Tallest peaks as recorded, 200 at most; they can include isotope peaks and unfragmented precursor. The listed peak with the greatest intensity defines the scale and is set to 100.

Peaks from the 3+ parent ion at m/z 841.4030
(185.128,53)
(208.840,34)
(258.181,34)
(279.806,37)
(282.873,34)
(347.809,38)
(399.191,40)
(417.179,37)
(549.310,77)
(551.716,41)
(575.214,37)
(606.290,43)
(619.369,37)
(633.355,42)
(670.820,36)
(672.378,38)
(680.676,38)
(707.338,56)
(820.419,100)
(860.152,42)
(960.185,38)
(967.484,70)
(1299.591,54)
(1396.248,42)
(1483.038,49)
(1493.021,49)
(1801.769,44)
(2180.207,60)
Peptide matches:
1. LAVGGLLGDGEDDAGSQFLTGC[Carbamidomethyl]LEK | 0.60
Matched peaks: 185.128 b2+; 606.290 y5+; 707.338 y6+; 820.419 y7+; 967.484 y8+

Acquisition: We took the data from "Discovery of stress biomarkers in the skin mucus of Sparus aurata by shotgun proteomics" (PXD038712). Source organism: Sparus aurata. Conditions of this sample: material: skin mucus; treatment: hypoxia. The protease here was trypsin. Acquisition instrument: Q Exactive.